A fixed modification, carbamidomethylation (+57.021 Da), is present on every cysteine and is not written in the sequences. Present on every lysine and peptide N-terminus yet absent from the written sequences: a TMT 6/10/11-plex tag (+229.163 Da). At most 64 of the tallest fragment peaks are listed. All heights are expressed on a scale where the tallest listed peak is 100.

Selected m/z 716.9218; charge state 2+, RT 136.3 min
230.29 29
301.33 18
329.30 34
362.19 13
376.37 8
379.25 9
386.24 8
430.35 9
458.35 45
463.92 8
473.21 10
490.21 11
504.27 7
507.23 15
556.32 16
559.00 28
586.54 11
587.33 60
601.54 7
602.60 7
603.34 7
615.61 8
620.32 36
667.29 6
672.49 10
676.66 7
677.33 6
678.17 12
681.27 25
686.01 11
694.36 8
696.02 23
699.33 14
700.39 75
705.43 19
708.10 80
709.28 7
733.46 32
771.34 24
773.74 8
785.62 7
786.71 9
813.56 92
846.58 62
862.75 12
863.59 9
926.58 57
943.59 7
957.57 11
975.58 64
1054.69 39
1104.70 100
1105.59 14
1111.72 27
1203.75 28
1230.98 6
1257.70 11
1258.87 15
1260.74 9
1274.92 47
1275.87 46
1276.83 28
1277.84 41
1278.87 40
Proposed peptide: VEELILQGFR (confidence 99%)
Elemental formula: C63[13C]4H110N15[15N]O18; Precursor mass error: +0.1 ppm; Share of listed intensity explained: 61%; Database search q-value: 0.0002; Residues whose order the peaks leave open: none
Assigned peaks:
301.33	a1
329.30	b1
362.19	y3-NH3
379.25	y3
430.35	a2
458.35	b2
490.21	y4-NH3
507.23	y4
587.33	b3
603.34	y5-NH3
620.32	y5
672.49	a4
700.39	b4
708.10	precursor-H2O(2+)
733.46	y6
785.62	a5
813.56	b5
846.58	y7
926.58	b6
957.57	y8-H2O
975.58	y8
1054.69	b7
1104.70	y9
1105.59	y9 isotope
1111.72	b8
1258.87	b9

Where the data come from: The sample comes from Paratrimastix pyriformis. Proteins were digested with trypsin. Acquired on Orbitrap Fusion with CID. Low-resolution MS/MS; allow 0.5 m/z on fragment masses.